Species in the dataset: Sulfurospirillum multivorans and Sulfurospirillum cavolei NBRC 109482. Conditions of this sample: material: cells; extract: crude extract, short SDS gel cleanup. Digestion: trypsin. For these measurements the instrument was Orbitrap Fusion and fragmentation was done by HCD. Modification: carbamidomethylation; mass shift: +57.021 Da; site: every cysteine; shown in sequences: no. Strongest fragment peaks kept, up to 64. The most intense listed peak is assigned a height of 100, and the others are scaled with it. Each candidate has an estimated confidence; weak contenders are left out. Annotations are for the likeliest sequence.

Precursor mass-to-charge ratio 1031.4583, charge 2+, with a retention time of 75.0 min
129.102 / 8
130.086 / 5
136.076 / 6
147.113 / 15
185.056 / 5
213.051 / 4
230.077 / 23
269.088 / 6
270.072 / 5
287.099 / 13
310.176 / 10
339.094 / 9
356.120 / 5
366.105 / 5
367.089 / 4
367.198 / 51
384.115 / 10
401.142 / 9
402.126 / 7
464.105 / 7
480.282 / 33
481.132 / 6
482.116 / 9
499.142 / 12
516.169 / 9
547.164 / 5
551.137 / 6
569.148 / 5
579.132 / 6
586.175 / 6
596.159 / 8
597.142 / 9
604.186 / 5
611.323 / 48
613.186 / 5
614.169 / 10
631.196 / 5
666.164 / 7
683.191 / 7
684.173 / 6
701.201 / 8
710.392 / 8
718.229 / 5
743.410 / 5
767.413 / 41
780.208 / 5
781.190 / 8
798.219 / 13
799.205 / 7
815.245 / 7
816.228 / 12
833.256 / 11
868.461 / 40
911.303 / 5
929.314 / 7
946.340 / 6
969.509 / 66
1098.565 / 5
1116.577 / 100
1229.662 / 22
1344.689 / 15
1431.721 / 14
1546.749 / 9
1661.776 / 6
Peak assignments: {"y_1": 147.113, "y_2": 310.176, "y_3": 367.198, "y_4": 480.282, "y_5": 611.323, "y_6": 710.392, "y_7": 767.413, "y_8": 868.461, "y_9": 969.509, "y_10": 1116.577, "y_11": 1229.662, "y_12": 1344.689, "y_13": 1431.721, "y_14": 1546.749, "y_15": 1661.776, "b_2": 230.077, "b_3": 287.099, "b_4": 401.142, "b_5": 516.169, "b_6": 631.196, "b_7": 718.229, "b_8": 833.256, "b_9": 946.340, "y_1-H2O": 129.102, "y_1-NH3": 130.086, "y_10-H2O": 1098.565, "b_2-NH3": 213.051, "b_3-H2O": 269.088, "b_3-NH3": 270.072, "b_4-NH3": 384.115, "b_5-NH3": 499.142, "b_6-H2O": 613.186, "b_6-NH3": 614.169, "b_7-NH3": 701.201, "b_8-H2O": 815.245, "b_8-NH3": 816.228, "b_9-NH3": 929.314, "internal-GNDD": 402.126, "immonium Y": 136.076}
Hits:
1) DNGNDDSDIFTTGVMLGYK | 99%
Monoisotopic mass: 2060.8997 Da
Precursor error: +1.1 ppm
Matched intensity: 81%
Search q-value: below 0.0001
Taxon: Sulfurospirillum multivorans
Order taken from the database: D1-N2